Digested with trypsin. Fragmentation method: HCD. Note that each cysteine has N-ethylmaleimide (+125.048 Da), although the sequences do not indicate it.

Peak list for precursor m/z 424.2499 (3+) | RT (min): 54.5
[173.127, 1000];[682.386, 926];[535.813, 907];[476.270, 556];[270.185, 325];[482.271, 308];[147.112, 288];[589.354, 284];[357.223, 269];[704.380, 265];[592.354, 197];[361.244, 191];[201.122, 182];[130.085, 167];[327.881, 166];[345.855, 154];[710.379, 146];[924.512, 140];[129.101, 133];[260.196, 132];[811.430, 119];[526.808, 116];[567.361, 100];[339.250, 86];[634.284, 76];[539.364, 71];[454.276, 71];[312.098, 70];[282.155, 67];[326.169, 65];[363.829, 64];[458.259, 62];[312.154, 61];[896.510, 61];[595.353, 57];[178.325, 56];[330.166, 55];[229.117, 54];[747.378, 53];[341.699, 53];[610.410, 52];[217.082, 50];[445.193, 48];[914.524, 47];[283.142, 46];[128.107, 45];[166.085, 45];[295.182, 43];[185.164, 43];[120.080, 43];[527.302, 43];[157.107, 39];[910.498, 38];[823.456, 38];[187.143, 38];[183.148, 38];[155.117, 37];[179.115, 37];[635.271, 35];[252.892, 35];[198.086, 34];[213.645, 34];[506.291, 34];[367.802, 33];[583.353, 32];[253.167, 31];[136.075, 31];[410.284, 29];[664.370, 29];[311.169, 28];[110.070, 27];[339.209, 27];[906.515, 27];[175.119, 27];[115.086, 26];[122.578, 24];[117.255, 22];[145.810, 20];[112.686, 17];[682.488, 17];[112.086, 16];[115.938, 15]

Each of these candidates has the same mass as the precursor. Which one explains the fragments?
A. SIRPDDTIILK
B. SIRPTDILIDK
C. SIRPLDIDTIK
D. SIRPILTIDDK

C
Matched b and y ions: 10 for A, 9 for B, 18 for C and 10 for D.

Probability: 0.99
Marked peaks:
m/z 112.086: R-NH3 immonium
m/z 129.101: y1-H2O
m/z 130.085: y1-NH3
m/z 147.112: y1
m/z 173.127: a2
m/z 179.115: b3 2+
m/z 201.122: b2
m/z 217.082: DT internal
m/z 229.117: LD internal
m/z 260.196: y2
m/z 295.182: y5 2+
m/z 312.154: IDT-H2O internal
m/z 326.169: PLD internal
m/z 330.166: IDT internal
m/z 339.209: b3-H2O
m/z 341.699: b6 2+
m/z 357.223: b3
m/z 361.244: y3
m/z 445.193: DIDT internal
m/z 454.276: b4
m/z 458.259: y4-H2O
m/z 476.270: y4
m/z 482.271: RPLD internal
m/z 526.808: y9-H2O 2+
m/z 527.302: y9-NH3 2+
m/z 535.813: y9 2+
m/z 539.364: a5
m/z 567.361: b5
m/z 583.353: y10-H2O 2+
m/z 589.354: y5
m/z 592.354: y10 2+
m/z 664.370: b6-H2O
m/z 682.386: b6
m/z 704.380: y6
m/z 896.510: y8-H2O
m/z 910.498: b8
m/z 914.524: y8